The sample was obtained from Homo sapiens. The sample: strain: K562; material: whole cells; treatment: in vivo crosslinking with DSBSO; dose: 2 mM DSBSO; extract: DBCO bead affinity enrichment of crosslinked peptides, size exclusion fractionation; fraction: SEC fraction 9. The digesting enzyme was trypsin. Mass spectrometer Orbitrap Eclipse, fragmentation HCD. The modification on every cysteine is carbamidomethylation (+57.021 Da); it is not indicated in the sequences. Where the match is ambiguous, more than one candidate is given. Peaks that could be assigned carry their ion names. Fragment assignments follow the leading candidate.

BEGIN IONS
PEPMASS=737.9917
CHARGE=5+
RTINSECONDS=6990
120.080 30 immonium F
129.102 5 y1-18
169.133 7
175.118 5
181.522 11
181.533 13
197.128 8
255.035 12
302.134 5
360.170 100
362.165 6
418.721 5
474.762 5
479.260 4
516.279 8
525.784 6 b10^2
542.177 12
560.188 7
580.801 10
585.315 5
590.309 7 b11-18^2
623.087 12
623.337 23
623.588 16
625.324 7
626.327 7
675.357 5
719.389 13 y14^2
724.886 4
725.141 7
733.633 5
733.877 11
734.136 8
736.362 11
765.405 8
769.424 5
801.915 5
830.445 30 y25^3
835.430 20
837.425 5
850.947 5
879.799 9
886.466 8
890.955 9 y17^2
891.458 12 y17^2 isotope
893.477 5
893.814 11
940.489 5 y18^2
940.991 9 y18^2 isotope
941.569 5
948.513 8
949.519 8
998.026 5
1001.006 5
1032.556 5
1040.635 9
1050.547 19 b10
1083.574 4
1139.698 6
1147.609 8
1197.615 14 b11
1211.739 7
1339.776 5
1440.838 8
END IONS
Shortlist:
  KLDSLTTSFGFPVGAATLVDEVGVDVAKHVAEDLGK - 60%
Observed mass: 3684.922 Da